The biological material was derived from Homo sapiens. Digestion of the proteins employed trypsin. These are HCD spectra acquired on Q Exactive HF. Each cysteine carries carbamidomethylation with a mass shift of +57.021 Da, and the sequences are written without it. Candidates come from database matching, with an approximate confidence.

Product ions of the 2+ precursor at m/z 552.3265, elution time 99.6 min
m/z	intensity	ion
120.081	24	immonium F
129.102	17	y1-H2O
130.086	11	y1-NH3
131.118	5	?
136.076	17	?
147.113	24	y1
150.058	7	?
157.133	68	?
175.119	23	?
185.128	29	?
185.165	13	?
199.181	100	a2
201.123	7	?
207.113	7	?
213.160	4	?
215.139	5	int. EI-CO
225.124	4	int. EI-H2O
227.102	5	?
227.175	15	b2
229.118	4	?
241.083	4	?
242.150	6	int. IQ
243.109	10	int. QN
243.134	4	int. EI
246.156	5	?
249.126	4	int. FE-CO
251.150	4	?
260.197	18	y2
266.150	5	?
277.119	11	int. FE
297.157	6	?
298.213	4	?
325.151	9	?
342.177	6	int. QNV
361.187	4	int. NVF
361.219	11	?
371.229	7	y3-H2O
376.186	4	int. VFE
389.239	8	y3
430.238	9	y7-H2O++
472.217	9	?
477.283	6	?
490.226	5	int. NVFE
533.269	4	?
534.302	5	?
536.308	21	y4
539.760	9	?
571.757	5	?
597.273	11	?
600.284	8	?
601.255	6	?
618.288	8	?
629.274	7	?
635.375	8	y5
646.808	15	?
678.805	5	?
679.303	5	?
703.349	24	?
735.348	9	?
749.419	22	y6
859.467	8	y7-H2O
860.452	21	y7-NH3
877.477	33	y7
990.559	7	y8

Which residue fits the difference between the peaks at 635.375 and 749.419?
The observed gap, 114.044, agrees with the residue mass of asparagine (N), 114.043.

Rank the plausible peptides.
1) LIQNVFEIK - 99%

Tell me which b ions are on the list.
b2.